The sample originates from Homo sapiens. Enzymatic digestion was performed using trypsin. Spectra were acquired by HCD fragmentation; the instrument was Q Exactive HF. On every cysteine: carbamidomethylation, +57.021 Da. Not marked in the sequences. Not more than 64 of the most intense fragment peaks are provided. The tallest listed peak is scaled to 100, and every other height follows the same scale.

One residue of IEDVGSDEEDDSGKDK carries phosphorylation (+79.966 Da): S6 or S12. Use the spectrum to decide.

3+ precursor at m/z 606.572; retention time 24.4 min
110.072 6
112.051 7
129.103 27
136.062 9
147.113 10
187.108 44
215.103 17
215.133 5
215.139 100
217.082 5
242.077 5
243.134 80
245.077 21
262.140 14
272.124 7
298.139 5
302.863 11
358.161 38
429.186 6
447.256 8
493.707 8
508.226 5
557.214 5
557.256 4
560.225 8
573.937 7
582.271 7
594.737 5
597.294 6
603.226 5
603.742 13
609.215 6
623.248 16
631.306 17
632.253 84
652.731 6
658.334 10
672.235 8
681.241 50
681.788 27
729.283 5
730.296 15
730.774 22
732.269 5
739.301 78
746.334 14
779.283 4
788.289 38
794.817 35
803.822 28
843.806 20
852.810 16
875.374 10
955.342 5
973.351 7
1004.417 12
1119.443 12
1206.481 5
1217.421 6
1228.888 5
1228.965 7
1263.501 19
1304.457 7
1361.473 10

With the modification at S12, the peptide reads IEDVGSDEEDDS[+79.9663]GKDK. Judged by y10 2+ at 609.215, y8 at 973.351 and y10 at 1217.421, the fit is to S12 and not to S6.

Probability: 99%
Peak annotations:
* 215.139 = a2
* 632.253 = y12-H3PO4 2+
* 243.134 = b2
* 739.301 = y14-H3PO4 2+
* 681.241 = y12 2+
* 187.108 = y3-NH3 2+
* 358.161 = b3
* 788.289 = y14 2+
* 803.822 = y15-H3PO4 2+
* 129.103 = y1-H2O
* 681.788 = y13-H3PO4 2+
* 730.774 = y13 2+
* 245.077 = internal ED
* 843.806 = y15-H2O 2+
* 1263.501 = y12-H3PO4
* 215.103 = internal DV
* 631.306 = y6-H3PO4
* 852.810 = y15 2+
* 746.334 = y7-H3PO4
* 262.140 = y2
* 603.742 = y11-H3PO4 2+
* 1119.443 = y10-H3PO4
* 1004.417 = y9-H3PO4
* 875.374 = y8-H3PO4
* 1361.473 = y12
* 147.113 = y1
* 560.225 = y10-H3PO4 2+
* 672.235 = y12-H2O 2+
* 447.256 = y4
* 272.124 = internal DVG
* 973.351 = y8
* 1304.457 = y11
* 652.731 = y11 2+
* 1217.421 = y10
* 609.215 = y10 2+
* 955.342 = y8-H2O
* 729.283 = y6
* 1206.481 = y11-H3PO4
* 217.082 = internal ED-CO
* 779.283 = y14-H2O 2+